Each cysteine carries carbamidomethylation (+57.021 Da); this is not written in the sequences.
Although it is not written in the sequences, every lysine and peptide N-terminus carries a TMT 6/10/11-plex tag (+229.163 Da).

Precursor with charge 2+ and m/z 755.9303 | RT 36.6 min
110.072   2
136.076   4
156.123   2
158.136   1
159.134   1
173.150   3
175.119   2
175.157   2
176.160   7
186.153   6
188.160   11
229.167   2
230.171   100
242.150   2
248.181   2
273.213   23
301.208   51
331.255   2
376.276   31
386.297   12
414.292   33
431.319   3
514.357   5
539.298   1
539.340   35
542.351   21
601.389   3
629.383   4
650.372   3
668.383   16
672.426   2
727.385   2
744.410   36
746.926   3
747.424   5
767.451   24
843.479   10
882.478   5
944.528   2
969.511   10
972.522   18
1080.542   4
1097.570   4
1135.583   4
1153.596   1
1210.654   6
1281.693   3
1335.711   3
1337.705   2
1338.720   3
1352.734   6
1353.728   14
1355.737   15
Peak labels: y1 (376.276); y2 (539.340); y3 (668.383); y4 (767.451); y5 (882.478); y6 (969.511); y7 (1097.570); y8 (1210.654); b1 (301.208); b2 (414.292); b3 (542.351); b4 (629.383); b5 (744.410); b6 (843.479); b7 (972.522); b8 (1135.583); y3-H2O (650.372); y7-NH3 (1080.542); b5-NH3 (727.385); a1 (273.213); a2 (386.297); a3 (514.357); a4 (601.389); a7 (944.528); prec-H2O++ (746.926); prec-NH3++ (747.424); int LQ (242.150); immonium Y (136.076); tag ion (230.171)
Sequences that fit:
  ALQSDVEYK - near certain, 99%
Modifications: only the fixed ones
Elemental formula: C62[13C]8H113N13[15N]2O21
Calculated mass: 1509.8445 Da
Error: +1.1 ppm
Explained intensity: 83%
Cleavages seen: 8 of 8
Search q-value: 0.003
From protein: Nebulin (Neb, A0A571BF58)
Protein's organism: Mus musculus
Neutral mass: 1509.846 Da
Peptide ends: one end was not made by the enzyme

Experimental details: The sample material stems from Mus musculus. Sample details: strain: C57BL/6 background; material: tibialis anterior muscle; health: mixed: healthy and Duchenne muscular dystrophy models; time: 16 weeks of age; multiplexed genotypes: wild type, mdx, mdx52 (3 mice each); fraction: IEF fraction 45. Digestion was done with trypsin. Acquisition details: instrument Q Exactive, fragmentation HCD.